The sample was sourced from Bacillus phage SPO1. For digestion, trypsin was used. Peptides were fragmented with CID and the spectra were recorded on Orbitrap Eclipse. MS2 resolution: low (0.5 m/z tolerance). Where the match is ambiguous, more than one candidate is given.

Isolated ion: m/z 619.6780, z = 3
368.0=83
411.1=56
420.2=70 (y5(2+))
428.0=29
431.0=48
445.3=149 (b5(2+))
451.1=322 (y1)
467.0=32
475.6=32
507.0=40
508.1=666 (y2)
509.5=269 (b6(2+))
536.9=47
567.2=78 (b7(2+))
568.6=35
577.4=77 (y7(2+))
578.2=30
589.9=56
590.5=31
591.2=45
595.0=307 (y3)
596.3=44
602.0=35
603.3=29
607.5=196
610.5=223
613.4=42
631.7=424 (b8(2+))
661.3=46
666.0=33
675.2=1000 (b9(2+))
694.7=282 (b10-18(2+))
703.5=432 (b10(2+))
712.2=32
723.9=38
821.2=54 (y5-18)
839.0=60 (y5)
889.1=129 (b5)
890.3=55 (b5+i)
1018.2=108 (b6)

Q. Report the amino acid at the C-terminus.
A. K, that is, lysine.

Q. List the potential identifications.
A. (tmtpro)-TALLWEDESGK(tmtpro)
Chance of being right: 0.99

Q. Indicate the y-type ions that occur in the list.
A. y1, y2, y3, y5 and y7.

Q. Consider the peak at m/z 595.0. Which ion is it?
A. That's y3 at m/z 595.0, in other words the last 3 residues (SGK), charge 1+.